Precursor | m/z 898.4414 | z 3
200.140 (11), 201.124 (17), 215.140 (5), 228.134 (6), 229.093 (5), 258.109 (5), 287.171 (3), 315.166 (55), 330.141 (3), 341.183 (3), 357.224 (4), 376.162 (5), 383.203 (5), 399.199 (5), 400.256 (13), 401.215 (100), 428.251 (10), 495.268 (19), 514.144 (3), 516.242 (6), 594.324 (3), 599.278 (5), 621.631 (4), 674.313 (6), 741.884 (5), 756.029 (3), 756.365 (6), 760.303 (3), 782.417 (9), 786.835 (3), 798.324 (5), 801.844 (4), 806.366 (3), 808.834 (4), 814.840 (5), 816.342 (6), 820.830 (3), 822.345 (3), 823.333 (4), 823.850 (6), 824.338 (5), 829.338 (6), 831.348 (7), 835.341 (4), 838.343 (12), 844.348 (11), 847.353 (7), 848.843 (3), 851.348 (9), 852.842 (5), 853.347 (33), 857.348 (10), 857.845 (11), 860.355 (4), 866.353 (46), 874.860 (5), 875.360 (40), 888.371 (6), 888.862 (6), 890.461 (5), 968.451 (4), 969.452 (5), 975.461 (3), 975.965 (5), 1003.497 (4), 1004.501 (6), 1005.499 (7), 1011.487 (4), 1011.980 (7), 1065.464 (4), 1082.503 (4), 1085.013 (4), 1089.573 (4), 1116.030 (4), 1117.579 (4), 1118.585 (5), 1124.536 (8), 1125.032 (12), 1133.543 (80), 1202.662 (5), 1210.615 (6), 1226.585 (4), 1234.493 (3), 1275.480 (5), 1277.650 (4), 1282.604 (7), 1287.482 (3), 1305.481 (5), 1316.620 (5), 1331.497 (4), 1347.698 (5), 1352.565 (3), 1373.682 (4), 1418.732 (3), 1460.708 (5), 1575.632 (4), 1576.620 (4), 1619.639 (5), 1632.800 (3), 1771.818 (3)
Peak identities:
| m/z | ion |
|---|---|
| 495.27 | y4+ |
| 782.42 | y7+ +SSL |
| 1210.62 | y11+ |
| 1373.68 | y12+ +Y |
| 1460.71 | y13+ +S |
| 1632.80 | y15+ +AT |
| 1011.49 | y20++ |
| 1085.01 | y21++ +F |
| 1133.54 | y22++ +P |
| 201.12 | b2+ +SL |
| 315.17 | b3+ +N |
| 428.25 | b4+ +I |
| 1124.54 | y22-H2O++ |
| 1125.03 | y22-NH3++ |
| 287.17 | a3+ |
| 400.26 | a4+ |
| 1011.98 | y20++ isotope |
Sequence: SLNIPFGGSSTATSYNNSLSSLPNHK (prob. 0.90)
Formula: C116H181N33O41; Monoisotopic mass: 2692.3093 Da; Precursor mass error: -2.6 ppm; Share of listed intensity explained: 30%; Bond coverage: 11 of 25; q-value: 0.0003; From protein: Nuclear pore complex protein Nup153 (Nup153, Q9VXE6); Precursor neutral mass: 2692.302 Da; Residues the ladder does not order: S1-L2, G7-T11, A12-T13, N16-L19, S20-L22, P23-K26

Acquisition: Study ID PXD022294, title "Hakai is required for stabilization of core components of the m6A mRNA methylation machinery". Sample from Drosophila melanogaster. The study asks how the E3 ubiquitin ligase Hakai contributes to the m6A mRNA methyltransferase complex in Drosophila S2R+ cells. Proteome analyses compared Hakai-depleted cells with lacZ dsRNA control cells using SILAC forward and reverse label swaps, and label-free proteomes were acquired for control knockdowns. Recorded for this sample: strain: S2R+; material: cells; genotype: control knockdown (lacZ dsRNA). Digestion of the proteins employed trypsin. The measurements used Q Exactive Plus as the mass spectrometer and HCD for fragmentation.